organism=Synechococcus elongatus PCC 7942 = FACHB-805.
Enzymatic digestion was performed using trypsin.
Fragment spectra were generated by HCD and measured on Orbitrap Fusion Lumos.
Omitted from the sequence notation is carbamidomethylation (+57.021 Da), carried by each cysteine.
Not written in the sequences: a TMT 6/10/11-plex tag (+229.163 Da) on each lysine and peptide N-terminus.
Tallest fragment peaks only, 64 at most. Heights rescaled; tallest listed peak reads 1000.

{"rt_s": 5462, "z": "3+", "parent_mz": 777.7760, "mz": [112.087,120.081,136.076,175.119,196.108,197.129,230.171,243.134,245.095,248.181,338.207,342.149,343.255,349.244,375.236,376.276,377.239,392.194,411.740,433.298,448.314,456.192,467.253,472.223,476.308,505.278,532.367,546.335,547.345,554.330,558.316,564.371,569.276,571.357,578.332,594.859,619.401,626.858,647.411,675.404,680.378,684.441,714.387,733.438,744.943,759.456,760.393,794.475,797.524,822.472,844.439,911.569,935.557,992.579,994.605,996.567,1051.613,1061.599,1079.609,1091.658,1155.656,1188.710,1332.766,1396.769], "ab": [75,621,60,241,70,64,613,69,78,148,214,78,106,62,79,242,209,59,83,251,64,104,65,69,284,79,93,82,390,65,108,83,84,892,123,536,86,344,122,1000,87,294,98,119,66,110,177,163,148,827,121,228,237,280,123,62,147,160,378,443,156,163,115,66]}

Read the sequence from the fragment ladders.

Taking the precursor at m/z 777.7760 with its charge of 3+, we get a neutral mass of 2330.306 Da.

y ions, from the C-terminus, starting at water plus a proton (19.018):
y1 175.119: +156.101 = R
y3 375.236: +200.117 = a mass that would fit L/I + S, or T + V
y5 571.357: +196.121 = a mass that would fit P + V
y6 684.441: +113.084 = L/I
y7 797.524: +113.083 = L/I
y8 911.569: +114.045 = N
y10 1155.656: +244.087 = a mass that would fit D + E, or M(+15.99) + P
y? 1396.769: +241.113 = a gap of unknown composition
Going from the last y ion to the whole peptide (MH+): 934.54 = a gap of unknown composition

Take a proton (1.007) as the start and read the b series from the N-terminus:
b1 377.239: +376.232 = F with the terminal +229.16
b2 476.308: +99.069 = V
b3 547.345: +71.037 = A
b4 675.404: +128.059 = Q
b5 822.472: +147.068 = F
b6 935.557: +113.085 = L/I
b7 992.579: +57.022 = G
b8 1079.609: +87.030 = S

b 1079.609 plus y 1155.656 differs from the neutral mass plus two protons by 97.06 = P

Together the steps give FVAQFLGSP[244.087]NLL[196.121][200.117]R, with each open stretch written as its mass. Each L may be isoleucine.

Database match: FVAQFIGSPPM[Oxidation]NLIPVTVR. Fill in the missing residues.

PM[Oxidation] accounts for the 244.087 gap (calc. 244.088).
PV accounts for the 196.121 gap (calc. 196.121).
TV accounts for the 200.117 gap (calc. 200.116).
Calculated mass 2330.302 Da; observed 2330.306 Da.

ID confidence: 0.99
Annotated peaks: immonium R-NH3 = 112.087, immonium F = 120.081, y1 = 175.119, internal-PV = 197.129, intact tag = 230.171, internal-PM[Oxidation] = 245.095, internal-PPM[Oxidation] = 342.149, a1 = 349.244, y3 = 375.236, b1 = 377.239, a2 = 448.314, internal-PPM[Oxidation]N = 456.192, internal-PM[Oxidation]NL = 472.223, b2 = 476.308, y10-CH4SO++ = 546.335, b3 = 547.345, y5-NH3 = 554.330, internal-PPM[Oxidation]NL = 569.276, y5 = 571.357, y10++ = 578.332, y11-CH4SO++ = 594.859, y11++ = 626.858, a4 = 647.411, b4 = 675.404, y6 = 684.441, a5 = 794.475, y7 = 797.524, b5 = 822.472, y8 = 911.569, b6 = 935.557, b7 = 992.579, y9-CH4SO = 994.605, a8 = 1051.613, b8-H2O = 1061.599, b8 = 1079.609, y10-CH4SO = 1091.658, y10 = 1155.656, y11-CH4SO = 1188.710, y13-CH4SO = 1332.766, y13 = 1396.769